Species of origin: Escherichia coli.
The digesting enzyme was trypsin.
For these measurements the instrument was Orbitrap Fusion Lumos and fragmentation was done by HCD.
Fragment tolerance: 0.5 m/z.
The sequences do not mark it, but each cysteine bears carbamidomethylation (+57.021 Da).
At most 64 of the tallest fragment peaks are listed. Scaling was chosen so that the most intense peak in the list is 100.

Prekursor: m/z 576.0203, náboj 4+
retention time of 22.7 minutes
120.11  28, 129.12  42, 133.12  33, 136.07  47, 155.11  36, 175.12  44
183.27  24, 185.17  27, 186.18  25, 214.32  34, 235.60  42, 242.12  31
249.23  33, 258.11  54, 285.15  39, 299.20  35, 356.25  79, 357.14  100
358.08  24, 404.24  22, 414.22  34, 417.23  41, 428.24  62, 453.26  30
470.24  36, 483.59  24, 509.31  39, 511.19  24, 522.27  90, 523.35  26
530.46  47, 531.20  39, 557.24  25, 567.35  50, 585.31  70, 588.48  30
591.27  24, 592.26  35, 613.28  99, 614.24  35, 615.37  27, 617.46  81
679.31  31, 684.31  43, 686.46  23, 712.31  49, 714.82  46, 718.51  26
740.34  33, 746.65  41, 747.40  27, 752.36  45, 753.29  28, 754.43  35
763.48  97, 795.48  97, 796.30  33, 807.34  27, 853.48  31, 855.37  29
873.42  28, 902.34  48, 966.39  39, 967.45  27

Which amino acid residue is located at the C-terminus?
That is arginine (R).

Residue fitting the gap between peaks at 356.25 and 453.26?
Gap of 97.01 observed, consistent with residue mass 97.05 for proline (P).

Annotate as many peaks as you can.
613.28 b6; 795.48 y15++; 617.46 y11++; 356.25 b4; 712.31 b7; 175.12 y1; 129.12 b3++; 417.23 y3; 966.39 y8; 754.43 b16++; 614.24 b6 13C; 679.31 y5; 453.26 b5; 967.45 y8 13C; 718.51 y13++; 483.59 y8++

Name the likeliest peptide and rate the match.
KAGVPCVPGSDGPLGDDM[+15.9949]DKNR
Chance of being right: 99%
Lower-ranked matches: -

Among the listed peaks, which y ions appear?
y1, y3, y5, y8, y11, y13 and y15.

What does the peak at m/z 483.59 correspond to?
m/z: 483.59 | Ion: y8++ | Description: the last 8 residues (GDDMDKNR), charge 2+